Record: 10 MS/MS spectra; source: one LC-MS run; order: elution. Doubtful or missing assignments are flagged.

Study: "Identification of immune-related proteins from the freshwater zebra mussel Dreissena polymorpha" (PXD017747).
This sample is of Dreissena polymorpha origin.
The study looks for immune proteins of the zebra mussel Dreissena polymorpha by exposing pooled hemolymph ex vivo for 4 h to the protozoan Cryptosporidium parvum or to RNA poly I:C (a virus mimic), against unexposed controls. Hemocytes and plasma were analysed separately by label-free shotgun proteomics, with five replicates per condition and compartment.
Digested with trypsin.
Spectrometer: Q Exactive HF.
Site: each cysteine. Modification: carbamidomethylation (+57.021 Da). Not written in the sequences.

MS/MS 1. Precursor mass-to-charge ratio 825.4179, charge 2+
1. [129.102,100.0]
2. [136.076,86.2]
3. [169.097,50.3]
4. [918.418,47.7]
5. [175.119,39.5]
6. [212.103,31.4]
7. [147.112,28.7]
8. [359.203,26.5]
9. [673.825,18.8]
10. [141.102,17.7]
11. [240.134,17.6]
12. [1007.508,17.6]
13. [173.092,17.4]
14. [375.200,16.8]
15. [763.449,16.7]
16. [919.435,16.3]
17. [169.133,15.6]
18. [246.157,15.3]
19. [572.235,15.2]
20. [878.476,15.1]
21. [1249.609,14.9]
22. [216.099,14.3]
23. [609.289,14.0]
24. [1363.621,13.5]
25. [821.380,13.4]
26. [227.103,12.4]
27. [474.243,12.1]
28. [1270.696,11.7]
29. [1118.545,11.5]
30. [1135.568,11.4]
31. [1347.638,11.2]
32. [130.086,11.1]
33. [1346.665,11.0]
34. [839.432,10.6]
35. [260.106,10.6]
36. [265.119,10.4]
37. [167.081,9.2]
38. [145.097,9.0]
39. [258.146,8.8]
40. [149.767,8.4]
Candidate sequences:
#1 TAINNQEDFLKEAR at M+1 [90%]
#2 TAIN[+0.9840]NQEDFLKEAR [5%]
The extra dalton could be deamidation or an isotope peak.
Modifications: none
Elemental formula: C70H113N21O25
Monoisotopic mass: 1647.8216 Da
Matched intensity: 24%
Bonds covered: 9 of 13
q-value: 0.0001
Observed mass: 1648.821 Da (M+1 peak)
Matched peaks (top candidate): {"175.119": "y1", "246.157": "y2", "375.200": "y3", "763.449": "y6", "878.476": "y7", "1007.508": "y8", "1135.568": "y9", "1249.609": "y10", "173.092": "b2", "1118.545": "y9-NH3", "673.825": "y11-NH3++", "145.097": "a2"}

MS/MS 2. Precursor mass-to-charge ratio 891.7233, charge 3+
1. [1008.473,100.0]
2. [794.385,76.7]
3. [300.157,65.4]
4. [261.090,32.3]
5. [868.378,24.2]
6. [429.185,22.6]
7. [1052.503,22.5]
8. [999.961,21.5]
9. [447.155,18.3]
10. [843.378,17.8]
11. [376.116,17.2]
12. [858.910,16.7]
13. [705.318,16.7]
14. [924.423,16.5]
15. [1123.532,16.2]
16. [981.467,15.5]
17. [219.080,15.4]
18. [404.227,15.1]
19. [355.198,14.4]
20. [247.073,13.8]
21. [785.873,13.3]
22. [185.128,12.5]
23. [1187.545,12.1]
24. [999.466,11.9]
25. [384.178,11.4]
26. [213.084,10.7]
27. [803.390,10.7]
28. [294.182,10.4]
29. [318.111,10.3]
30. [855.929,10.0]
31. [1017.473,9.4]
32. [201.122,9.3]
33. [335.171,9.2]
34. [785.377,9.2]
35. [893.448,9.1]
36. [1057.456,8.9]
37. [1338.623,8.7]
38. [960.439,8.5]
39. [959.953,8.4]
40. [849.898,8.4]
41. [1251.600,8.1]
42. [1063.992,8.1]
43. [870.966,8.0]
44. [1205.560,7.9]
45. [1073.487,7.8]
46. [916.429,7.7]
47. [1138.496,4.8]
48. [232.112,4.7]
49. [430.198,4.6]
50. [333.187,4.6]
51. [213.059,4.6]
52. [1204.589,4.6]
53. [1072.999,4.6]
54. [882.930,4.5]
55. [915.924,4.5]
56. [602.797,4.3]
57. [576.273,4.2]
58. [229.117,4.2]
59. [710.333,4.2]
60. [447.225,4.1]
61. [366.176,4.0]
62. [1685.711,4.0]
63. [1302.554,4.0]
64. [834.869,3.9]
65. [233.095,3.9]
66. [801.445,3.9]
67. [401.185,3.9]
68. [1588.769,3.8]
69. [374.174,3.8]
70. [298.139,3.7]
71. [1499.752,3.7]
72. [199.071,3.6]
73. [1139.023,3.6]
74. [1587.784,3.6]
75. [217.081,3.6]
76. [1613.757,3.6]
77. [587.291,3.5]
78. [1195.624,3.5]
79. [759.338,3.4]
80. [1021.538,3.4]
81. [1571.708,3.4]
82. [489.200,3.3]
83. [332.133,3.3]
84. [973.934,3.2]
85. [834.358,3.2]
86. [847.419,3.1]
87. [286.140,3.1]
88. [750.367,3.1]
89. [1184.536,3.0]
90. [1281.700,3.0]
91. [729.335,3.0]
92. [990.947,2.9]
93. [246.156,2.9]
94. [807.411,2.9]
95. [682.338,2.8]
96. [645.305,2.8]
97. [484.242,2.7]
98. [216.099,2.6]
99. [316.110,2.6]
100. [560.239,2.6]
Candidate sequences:
#1 IADMEPAMEPAGGTPYSNRNS[+79.9663]ASAR [70%]
#2 IADMEPAMEPAGGTPYS[+79.9663]NRNSASAR [20%]
These differ only in where the modification sits.
Observed mass: 2672.148 Da
Matched peaks (top candidate): {"246.156": "y2", "333.187": "y3", "404.227": "y4", "1302.554": "y11", "759.338": "y14++", "1685.711": "y16", "843.378": "y16++", "1057.456": "y20++", "185.128": "b2", "300.157": "b3", "560.239": "b5", "587.291": "y6-H3PO4", "1204.589": "y11-H3PO4", "602.797": "y11-H3PO4++", "710.333": "y14-H3PO4++", "1587.784": "y16-H3PO4", "794.385": "y16-H3PO4++", "834.358": "y16-H2O++", "834.869": "y16-NH3++", "858.910": "y17-H3PO4++", "924.423": "y18-H3PO4++", "959.953": "y19-H3PO4++", "1008.473": "y20-H3PO4++", "1072.999": "y21-H3PO4++", "1138.496": "b11-H2O", "216.099": "internal GGT", "298.139": "internal EPA", "318.111": "internal ADM", "376.116": "internal DME", "447.155": "internal ADME"}

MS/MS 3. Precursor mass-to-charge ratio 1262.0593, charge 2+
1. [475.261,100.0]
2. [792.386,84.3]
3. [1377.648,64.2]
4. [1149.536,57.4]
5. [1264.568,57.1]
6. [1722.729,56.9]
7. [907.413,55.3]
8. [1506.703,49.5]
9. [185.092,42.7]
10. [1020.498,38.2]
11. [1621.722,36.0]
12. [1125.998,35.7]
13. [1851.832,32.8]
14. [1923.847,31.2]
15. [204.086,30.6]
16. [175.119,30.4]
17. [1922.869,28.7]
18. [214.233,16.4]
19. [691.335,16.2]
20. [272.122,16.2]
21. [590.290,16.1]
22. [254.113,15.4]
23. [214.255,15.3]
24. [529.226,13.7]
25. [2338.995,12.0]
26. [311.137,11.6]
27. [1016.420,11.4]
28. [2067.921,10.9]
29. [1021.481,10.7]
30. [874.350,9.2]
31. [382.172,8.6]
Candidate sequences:
#1 SPSPSGSAETDELDELDTTDSNVR at M+1 [99%]
Modifications: none
Elemental formula: C100H160N28O48
Monoisotopic mass: 2521.0940 Da
Matched intensity: 79%
Bonds covered: 16 of 23
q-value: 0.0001
Observed mass: 2522.104 Da (M+1 peak)
Matched peaks: {"175.119": "y1", "475.261": "y4", "590.290": "y5", "691.335": "y6", "792.386": "y7", "907.413": "y8", "1020.498": "y9", "1149.536": "y10", "1264.568": "y11", "1377.648": "y12", "1506.703": "y13", "1621.722": "y14", "1851.832": "y16", "1922.869": "y17", "1125.998": "y21++", "185.092": "b2", "272.122": "b3", "1016.420": "b11", "254.113": "b3-H2O", "529.226": "internal PSGSAE"}

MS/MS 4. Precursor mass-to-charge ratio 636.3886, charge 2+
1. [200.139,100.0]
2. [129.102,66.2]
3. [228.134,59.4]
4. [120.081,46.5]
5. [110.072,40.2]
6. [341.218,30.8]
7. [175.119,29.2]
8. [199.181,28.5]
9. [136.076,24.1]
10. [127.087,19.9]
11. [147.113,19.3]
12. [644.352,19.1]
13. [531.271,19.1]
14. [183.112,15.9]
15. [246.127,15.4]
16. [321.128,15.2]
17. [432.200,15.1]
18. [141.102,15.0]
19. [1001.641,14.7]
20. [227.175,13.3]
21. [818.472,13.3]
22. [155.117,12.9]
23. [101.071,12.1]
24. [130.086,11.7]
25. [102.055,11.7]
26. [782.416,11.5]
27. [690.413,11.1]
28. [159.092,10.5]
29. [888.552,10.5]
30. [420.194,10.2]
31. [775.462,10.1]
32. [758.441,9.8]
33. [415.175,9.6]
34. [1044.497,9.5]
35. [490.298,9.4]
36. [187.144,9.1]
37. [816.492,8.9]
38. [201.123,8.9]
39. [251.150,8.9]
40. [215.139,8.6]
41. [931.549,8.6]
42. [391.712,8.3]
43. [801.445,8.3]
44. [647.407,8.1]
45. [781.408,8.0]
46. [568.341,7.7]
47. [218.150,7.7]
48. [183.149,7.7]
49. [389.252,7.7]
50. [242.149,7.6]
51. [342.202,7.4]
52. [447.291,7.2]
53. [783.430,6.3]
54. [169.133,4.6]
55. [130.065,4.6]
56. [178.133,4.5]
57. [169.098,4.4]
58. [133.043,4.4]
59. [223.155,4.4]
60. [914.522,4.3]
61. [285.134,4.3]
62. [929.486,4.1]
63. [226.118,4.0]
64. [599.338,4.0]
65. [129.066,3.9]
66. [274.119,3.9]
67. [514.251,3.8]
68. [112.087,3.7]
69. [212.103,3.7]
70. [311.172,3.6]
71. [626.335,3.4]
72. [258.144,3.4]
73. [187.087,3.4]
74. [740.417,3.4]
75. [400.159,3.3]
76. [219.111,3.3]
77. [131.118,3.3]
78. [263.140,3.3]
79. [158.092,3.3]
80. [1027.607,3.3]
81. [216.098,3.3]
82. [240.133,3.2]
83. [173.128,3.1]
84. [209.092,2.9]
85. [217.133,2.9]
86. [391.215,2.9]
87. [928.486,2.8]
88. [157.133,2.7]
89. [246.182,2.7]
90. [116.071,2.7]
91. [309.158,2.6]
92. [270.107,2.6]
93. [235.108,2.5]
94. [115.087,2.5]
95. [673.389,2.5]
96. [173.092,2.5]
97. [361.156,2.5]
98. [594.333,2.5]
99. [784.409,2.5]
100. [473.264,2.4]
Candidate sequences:
#1 NILLQSITK[+43.0058]AK [90%]
Modifications: carbamylation on K9
Elemental formula: C56H102N16O17
Monoisotopic mass: 1270.7609 Da
Error: +1.4 ppm
Matched intensity: 36%
Bonds covered: 8 of 10
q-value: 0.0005
Observed mass: 1270.763 Da
Matched peaks: {"147.113": "y1", "218.150": "y2", "389.252": "y3", "490.298": "y4", "690.413": "y6", "818.472": "y7", "931.549": "y8", "228.134": "b2", "341.218": "b3", "129.102": "y1-H2O", "130.086": "y1-NH3", "201.123": "y2-NH3", "673.389": "y6-NH3", "801.445": "y7-NH3", "914.522": "y8-NH3", "1027.607": "y9-NH3", "200.139": "a2", "101.071": "imm. Q"}

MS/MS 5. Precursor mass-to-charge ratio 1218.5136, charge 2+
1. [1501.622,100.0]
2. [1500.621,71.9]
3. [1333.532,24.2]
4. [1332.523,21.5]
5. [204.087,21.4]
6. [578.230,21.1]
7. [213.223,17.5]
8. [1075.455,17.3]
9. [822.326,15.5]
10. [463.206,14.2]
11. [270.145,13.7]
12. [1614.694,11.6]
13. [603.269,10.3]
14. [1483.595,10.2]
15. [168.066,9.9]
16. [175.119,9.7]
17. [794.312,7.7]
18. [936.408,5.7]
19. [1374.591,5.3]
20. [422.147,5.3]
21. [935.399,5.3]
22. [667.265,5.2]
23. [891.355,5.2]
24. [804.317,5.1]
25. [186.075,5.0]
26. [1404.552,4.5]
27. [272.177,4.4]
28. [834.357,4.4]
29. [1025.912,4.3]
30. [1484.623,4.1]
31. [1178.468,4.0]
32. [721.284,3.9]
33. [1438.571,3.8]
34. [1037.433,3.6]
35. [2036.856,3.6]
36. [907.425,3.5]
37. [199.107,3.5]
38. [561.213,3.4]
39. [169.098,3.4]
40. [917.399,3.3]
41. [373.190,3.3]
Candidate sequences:
#1 TPAMCGGFIPAPCPSPTDDCQR at M+1 [99%]
Modifications: only the fixed ones
Elemental formula: C100H155N29O34S4
Monoisotopic mass: 2434.0174 Da
Matched intensity: 73%
Bonds covered: 12 of 21
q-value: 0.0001
Observed mass: 2435.013 Da (M+1 peak)
Matched peaks: {"175.119": "y1", "463.206": "y3", "578.230": "y4", "794.312": "y6", "891.355": "y7", "1075.455": "y9", "1332.523": "y11", "1500.621": "y13", "199.107": "b2", "270.145": "b3", "561.213": "b5", "822.326": "b8", "935.399": "b9", "1483.595": "y13-NH3", "804.317": "b8-H2O", "917.399": "b9-H2O", "169.098": "internal PA", "422.147": "internal CGGF", "936.408": "b9 isotope", "1333.532": "y11 isotope", "1501.622": "y13 isotope"}

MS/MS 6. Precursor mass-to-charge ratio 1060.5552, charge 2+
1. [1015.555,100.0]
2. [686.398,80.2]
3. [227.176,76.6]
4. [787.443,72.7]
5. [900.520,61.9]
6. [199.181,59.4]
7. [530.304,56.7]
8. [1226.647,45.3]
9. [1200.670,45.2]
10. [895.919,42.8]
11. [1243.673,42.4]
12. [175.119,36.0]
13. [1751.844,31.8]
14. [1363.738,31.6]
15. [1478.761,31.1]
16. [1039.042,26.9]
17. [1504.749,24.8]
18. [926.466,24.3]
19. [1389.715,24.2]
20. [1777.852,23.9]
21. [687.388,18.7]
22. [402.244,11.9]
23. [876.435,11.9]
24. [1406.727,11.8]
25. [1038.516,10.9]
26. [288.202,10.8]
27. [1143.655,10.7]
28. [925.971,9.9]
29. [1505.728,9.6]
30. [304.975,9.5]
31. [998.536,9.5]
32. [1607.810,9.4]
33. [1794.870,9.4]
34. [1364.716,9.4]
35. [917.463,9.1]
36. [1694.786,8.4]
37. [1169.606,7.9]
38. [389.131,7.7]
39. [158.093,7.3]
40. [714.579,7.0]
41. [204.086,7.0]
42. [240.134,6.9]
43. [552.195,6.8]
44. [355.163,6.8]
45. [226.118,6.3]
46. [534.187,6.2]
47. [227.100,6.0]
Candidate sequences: unassigned
Observed mass: 2119.096 Da

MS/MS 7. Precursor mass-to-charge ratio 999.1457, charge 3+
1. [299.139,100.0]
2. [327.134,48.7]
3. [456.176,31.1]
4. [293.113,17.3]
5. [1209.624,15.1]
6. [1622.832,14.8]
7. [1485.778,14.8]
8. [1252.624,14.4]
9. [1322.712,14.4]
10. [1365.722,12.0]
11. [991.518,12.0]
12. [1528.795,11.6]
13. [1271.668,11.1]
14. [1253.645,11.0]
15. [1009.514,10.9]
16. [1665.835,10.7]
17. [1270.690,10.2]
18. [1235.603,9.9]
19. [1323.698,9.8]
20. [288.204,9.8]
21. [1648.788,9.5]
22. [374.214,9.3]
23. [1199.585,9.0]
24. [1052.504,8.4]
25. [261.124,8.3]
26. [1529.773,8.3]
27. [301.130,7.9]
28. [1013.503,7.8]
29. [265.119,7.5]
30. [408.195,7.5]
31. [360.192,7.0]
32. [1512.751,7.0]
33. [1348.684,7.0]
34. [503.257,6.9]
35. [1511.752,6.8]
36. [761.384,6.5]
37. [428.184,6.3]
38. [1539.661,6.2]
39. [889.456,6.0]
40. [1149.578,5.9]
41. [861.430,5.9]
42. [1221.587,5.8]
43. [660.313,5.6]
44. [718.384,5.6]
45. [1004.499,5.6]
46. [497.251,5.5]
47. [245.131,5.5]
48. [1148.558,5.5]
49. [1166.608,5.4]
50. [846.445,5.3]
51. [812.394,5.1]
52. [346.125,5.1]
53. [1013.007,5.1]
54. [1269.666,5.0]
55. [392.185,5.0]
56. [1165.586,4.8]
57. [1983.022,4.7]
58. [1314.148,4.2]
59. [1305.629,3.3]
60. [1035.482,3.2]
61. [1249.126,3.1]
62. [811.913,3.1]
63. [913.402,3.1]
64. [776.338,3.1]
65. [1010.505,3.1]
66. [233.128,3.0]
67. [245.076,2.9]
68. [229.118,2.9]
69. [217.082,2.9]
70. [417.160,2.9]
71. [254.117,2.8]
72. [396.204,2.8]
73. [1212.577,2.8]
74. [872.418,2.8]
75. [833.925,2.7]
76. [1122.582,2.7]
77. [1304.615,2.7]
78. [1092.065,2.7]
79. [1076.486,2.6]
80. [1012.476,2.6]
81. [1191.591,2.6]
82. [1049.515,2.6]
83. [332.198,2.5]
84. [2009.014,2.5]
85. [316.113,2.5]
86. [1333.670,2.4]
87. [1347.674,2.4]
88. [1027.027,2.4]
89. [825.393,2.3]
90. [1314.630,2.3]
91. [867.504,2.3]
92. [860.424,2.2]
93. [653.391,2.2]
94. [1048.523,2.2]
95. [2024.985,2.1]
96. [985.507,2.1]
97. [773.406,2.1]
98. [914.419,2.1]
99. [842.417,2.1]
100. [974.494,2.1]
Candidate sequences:
#1 YYEVTDEAPYVHYLSLYQSK[+43.0058]EAQR [55%]
Observed mass: 2994.415 Da
Matched peaks: {"374.214": "y3", "503.257": "y4", "761.384": "y6", "889.456": "y7", "1052.504": "y8", "1165.586": "y9", "1252.624": "y10", "1365.722": "y11", "1528.795": "y12", "1665.835": "y13", "2024.985": "y16", "1013.007": "y16++", "1048.523": "y17++", "327.134": "b2", "456.176": "b3", "872.418": "y7-NH3", "1035.482": "y8-NH3", "1148.558": "y9-NH3", "1235.603": "y10-NH3", "1348.684": "y11-NH3", "1511.752": "y12-NH3", "1648.788": "y13-NH3", "1004.499": "y16-NH3++", "1212.577": "y20-NH3++", "299.139": "a2", "428.184": "a3", "217.082": "internal TD", "229.118": "internal EV", "233.128": "internal PY-CO", "245.076": "internal DE", "261.124": "internal PY", "265.119": "internal YE-CO", "293.113": "internal YE", "301.130": "internal HY", "316.113": "internal DEA", "346.125": "internal TDE", "360.192": "internal PYV", "417.160": "internal TDEA", "497.251": "internal PYVH", "660.313": "internal PYVHY", "1013.503": "y16++ isotope", "1512.751": "y12-NH3 isotope"}

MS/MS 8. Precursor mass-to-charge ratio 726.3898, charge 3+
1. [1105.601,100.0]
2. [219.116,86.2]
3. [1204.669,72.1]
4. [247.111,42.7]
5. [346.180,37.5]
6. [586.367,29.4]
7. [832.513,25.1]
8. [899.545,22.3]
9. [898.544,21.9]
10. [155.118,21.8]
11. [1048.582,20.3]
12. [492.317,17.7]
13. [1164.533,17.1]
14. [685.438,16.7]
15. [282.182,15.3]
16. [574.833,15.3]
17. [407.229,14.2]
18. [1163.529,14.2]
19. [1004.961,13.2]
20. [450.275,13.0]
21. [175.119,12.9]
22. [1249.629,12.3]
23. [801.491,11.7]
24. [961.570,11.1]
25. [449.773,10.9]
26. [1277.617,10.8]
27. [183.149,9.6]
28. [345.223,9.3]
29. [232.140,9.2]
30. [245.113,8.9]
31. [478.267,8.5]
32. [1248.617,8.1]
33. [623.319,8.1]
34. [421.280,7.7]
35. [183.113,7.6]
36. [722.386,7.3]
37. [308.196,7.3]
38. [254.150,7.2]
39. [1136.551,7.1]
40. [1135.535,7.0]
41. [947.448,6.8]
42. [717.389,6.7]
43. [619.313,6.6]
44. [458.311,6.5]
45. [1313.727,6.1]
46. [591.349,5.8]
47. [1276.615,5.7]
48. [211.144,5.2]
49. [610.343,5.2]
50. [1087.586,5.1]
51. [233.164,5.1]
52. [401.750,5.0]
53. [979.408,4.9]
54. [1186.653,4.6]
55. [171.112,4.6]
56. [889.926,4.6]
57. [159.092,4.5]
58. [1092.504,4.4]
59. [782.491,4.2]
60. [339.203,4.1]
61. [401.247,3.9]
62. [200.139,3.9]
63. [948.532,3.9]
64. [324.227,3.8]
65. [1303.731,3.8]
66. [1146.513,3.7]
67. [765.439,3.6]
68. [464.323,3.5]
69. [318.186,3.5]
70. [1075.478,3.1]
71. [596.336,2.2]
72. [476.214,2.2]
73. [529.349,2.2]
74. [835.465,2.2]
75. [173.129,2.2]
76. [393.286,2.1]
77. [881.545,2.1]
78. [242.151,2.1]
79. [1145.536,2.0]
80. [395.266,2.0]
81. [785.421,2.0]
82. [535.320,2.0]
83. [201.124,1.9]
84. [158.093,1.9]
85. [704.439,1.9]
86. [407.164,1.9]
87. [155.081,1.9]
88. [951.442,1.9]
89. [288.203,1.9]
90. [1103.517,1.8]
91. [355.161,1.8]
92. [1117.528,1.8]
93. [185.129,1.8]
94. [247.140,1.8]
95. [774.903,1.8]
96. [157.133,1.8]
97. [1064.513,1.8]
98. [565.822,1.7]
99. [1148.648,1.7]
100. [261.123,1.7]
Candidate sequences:
#1 EGDEQRTYLALPPIIAPYK at M+3 [90%]
Modifications: none
Elemental formula: C100H156N24O30
Monoisotopic mass: 2173.1419 Da
Matched intensity: 21%
Bonds covered: 9 of 18
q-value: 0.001
Observed mass: 2176.148 Da (M+3 peak)
Matched peaks: {"407.229": "y3", "478.267": "y4", "591.349": "y5", "704.439": "y6", "801.491": "y7", "401.247": "y7++", "898.544": "y8", "449.773": "y8++", "979.408": "b8", "1092.504": "b9", "1163.529": "b10", "1276.615": "b11", "1075.478": "b9-NH3", "1145.536": "b10-H2O", "1146.513": "b10-NH3", "1135.535": "a10", "1248.617": "a11", "401.750": "y7++ isotope", "450.275": "y8++ isotope", "899.545": "y8 isotope", "1164.533": "b10 isotope", "1249.629": "a11 isotope", "1277.617": "b11 isotope"}

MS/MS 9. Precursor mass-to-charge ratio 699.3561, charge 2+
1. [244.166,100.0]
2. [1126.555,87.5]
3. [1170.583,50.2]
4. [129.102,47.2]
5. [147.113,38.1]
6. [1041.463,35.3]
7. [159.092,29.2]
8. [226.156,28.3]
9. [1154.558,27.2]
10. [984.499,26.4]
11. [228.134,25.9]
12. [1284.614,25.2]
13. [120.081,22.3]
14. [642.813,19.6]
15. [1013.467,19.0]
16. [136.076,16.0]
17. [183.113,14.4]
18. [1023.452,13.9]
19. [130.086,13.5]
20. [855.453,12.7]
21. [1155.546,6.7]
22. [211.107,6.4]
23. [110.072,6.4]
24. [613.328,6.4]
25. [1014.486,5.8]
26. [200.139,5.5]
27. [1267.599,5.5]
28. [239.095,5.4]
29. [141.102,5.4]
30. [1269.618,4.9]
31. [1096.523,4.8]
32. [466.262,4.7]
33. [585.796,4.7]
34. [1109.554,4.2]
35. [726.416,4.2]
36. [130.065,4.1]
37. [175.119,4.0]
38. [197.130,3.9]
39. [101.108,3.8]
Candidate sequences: no confident match
Observed mass: 1396.698 Da

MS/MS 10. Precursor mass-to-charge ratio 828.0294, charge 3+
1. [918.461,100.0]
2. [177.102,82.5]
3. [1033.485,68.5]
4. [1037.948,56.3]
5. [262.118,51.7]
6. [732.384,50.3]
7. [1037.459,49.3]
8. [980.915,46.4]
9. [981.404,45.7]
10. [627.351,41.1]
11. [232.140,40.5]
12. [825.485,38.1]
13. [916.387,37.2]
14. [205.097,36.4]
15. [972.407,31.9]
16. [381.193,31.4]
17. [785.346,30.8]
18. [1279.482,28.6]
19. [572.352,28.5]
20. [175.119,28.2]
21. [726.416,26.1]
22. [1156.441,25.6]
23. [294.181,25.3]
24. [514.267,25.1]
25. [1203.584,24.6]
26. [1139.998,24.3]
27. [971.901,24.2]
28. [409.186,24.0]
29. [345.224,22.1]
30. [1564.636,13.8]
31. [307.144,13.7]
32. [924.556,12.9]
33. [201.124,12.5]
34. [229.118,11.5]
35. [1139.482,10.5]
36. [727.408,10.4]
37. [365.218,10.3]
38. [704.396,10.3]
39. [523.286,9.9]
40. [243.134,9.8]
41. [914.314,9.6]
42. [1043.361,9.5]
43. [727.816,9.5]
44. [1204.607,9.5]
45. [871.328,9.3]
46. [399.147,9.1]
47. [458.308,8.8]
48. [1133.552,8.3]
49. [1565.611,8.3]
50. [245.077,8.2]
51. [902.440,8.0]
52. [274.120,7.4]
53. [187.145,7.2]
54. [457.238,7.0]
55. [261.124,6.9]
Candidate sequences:
#1 GFGFIEFDDNDAVDWCNLIGR with a sodium ion in place of a proton (+21.982 Da) (unlocalised) [90%]
Observed mass: 2481.066 Da
Matched peaks: {"175.119": "y1", "232.140": "y2", "345.224": "y3", "458.308": "y4", "572.352": "y5", "732.384": "y6", "918.461": "y7", "1033.485": "y8", "1203.584": "y10", "727.816": "y12++", "785.346": "y13++", "916.387": "y15++", "980.915": "y16++", "1037.459": "y17++", "1139.482": "y19++", "205.097": "b2", "262.118": "b3", "409.186": "b4", "1279.482": "b11", "1564.636": "b14", "971.901": "y16-H2O++", "972.407": "y16-NH3++", "177.102": "a2", "381.193": "a4", "243.134": "internal IE"}